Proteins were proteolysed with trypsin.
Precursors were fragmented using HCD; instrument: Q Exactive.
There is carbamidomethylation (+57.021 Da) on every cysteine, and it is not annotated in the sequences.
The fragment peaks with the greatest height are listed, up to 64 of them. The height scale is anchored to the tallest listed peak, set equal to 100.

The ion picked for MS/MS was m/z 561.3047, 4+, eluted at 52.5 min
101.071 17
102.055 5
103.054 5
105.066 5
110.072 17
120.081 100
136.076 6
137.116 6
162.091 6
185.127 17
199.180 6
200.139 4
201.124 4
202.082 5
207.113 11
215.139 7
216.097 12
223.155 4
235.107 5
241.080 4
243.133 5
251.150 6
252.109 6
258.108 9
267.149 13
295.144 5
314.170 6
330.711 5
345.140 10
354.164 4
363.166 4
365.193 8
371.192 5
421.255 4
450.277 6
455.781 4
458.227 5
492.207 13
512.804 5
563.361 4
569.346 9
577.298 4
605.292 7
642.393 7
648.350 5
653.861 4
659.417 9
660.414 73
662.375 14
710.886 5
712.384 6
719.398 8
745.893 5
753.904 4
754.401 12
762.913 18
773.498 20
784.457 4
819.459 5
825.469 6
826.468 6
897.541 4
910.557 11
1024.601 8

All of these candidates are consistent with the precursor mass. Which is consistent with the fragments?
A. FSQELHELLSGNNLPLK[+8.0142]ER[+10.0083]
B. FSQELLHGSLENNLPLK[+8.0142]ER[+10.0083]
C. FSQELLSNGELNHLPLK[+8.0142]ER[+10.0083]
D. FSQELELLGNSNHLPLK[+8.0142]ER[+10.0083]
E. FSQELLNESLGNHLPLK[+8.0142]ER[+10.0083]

Pick C, FSQELLSNGELNHLPLK[+8.0142]ER[+10.0083]. b and y ions matched to peaks: 12 for A, 13 for B, 20 for C, 16 for D and 17 for E.

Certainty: 99%
Fragment ions: 101.071 -> imm Q | 102.055 -> imm E | 110.072 -> imm H | 120.081 -> imm F | 185.127 -> y1 | 201.124 -> internal-LS | 202.082 -> internal-SN | 207.113 -> a2 | 215.139 -> internal-EL-CO | 216.097 -> internal-SQ | 223.155 -> internal-HL-CO | 235.107 -> b2 | 243.133 -> internal-EL | 251.150 -> internal-HL | 252.109 -> internal-NH | 258.108 -> internal-QE | 314.170 -> y2 | 330.711 -> y5++ | 345.140 -> internal-SQE | 363.166 -> b3 | 365.193 -> internal-LNH | 371.192 -> internal-QEL | 450.277 -> y3 | 455.781 -> y7++ | 458.227 -> internal-SQEL | 492.207 -> b4 | 512.804 -> y8++ | 563.361 -> y4 | 569.346 -> y9++ | 577.298 -> a5 | 605.292 -> b5 | 653.861 -> y11-NH3++ | 660.414 -> y5 | 662.375 -> y11++ | 710.886 -> y12-NH3++ | 719.398 -> y12++ | 753.904 -> y13-H2O++ | 754.401 -> y13-NH3++ | 762.913 -> y13++ | 773.498 -> y6 | 819.459 -> y14++ | 910.557 -> y7 | 1024.601 -> y8